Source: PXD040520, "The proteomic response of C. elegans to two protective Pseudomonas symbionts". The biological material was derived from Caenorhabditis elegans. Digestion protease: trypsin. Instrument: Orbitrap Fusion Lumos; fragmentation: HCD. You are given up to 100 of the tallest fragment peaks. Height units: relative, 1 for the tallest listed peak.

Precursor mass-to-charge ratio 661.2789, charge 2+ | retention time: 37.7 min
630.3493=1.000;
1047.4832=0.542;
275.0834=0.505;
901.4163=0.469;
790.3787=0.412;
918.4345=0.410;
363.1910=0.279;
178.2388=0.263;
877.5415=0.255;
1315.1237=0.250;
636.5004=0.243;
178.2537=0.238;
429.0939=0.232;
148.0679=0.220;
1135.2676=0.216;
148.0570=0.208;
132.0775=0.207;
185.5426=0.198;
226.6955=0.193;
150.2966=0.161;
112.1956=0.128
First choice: NC(+57.02)EQC(+57.02)PGLSEK
How sure: 0.99
Formula: C51H84N16O21S2 | Mass error: -0.4 ppm | Bonds covered: 5 of 10 | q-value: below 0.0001 | Source protein: Protein disulfide isomerase crld-1 (crld-1, Q19267) | Residues: 144-154 | Species: Caenorhabditis elegans | Stretches of unproven order: N1-C2, P6-L8, S9-K11
Explained peaks:
275.0834 → b2
363.1910 → y3
630.3493 → y6
790.3787 → y7
901.4163 → y8-NH3
918.4345 → y8
1047.4832 → y9